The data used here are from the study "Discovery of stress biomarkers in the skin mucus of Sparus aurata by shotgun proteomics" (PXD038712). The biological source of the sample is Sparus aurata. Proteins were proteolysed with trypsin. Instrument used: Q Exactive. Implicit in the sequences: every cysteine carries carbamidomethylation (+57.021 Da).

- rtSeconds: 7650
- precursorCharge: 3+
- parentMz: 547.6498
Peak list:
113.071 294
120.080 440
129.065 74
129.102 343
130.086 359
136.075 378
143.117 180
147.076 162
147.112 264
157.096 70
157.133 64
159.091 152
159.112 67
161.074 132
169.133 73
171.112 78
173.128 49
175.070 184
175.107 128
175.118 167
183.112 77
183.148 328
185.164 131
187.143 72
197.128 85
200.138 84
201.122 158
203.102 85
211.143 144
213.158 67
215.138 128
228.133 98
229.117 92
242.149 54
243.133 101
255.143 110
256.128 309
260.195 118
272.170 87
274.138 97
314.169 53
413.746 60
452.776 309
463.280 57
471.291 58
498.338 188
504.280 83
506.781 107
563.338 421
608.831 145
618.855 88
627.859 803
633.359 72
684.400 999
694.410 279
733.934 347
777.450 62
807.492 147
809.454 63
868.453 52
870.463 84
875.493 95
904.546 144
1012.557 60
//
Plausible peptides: {"SSVLESLVGRDILPR": 0.95}
Modifications: none; Molecular formula: C71H125N21O23; Monoisotopic mass: 1639.9257 Da; Precursor mass error: +1.1 ppm; Backbone bonds with an ion: 10 of 14; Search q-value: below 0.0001; Protein: Dynamin-1-like protein (DNM1L, A0A671VEB2); Location: 39-53
Peak assignments:
175.118,y1
272.170,y2
498.338,y4
413.746,y7(2+)
463.280,y8(2+)
563.338,y10(2+)
627.859,y11(2+)
684.400,y12(2+)
733.934,y13(2+)
777.450,y14(2+)
175.070,b2
274.138,b3
255.143,y2-NH3
809.454,y7-NH3
618.855,y11-H2O(2+)
256.128,b3-H2O
147.076,a2